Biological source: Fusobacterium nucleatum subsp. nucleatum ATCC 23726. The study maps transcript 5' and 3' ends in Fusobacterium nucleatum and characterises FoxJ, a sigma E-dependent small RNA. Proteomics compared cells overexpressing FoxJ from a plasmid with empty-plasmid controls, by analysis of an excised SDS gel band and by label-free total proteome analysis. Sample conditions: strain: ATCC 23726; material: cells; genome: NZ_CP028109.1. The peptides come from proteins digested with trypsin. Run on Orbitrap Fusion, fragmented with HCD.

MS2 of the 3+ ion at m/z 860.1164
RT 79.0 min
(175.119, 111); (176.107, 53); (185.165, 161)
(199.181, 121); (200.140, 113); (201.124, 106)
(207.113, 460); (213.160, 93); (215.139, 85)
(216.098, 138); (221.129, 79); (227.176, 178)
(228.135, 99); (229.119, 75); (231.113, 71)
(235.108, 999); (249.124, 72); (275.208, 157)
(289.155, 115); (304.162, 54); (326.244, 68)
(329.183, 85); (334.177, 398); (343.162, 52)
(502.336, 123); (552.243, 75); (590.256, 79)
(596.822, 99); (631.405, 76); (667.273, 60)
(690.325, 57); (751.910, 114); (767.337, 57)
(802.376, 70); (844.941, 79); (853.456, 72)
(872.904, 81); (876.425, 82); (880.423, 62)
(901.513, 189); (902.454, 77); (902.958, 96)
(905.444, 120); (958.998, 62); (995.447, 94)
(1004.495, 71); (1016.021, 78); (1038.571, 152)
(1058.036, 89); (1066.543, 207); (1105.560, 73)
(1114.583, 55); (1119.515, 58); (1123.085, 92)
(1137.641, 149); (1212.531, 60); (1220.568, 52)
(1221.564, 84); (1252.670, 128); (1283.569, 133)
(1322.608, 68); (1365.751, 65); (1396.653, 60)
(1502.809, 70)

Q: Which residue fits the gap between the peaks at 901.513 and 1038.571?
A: The spacing comes out at 137.058. That corresponds to histidine (H), residue mass 137.059.

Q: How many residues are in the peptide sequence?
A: 23 residues long.

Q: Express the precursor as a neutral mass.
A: 2577.327 Da, obtained as 3 × (m/z − 1.00728).

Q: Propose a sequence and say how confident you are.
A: YAVITNIDADHLDVHGNLDNIKK, confident

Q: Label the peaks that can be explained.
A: 185.17 = VI-28 internal | 200.14 = NI-28 internal | 201.12 = ID-28 internal | 207.11 = a2 | 213.16 = VI internal | 215.14 = IT internal | 216.10 = TN internal | 228.14 = NI internal | 229.12 = ID internal | 235.11 = b2 | 275.21 = y2 | 329.18 = ITN internal | 334.18 = b3 | 343.16 = NID internal | 502.34 = y4 | 751.91 = y13^2 | 844.94 = y15^2 | 901.51 = y8 | 902.45 = y16^2 | 902.96 = y16^2 isotope | 959.00 = y17^2 | 1016.02 = y18^2 | 1038.57 = y9 | 1058.04 = y19-17^2 | 1066.54 = y19^2 | 1123.09 = y20^2 | 1137.64 = y10 | 1252.67 = y11 | 1365.75 = y12 | 1502.81 = y13

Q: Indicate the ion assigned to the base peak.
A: m/z: 235.108 | Ion: b2 | Description: the first 2 residues (YA), charge 1+

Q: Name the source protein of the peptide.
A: UDP-N-acetylmuramate--L-alanine ligase (murC, Q8RDQ2), residues 177 to 199.

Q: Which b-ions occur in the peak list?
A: b2 and b3.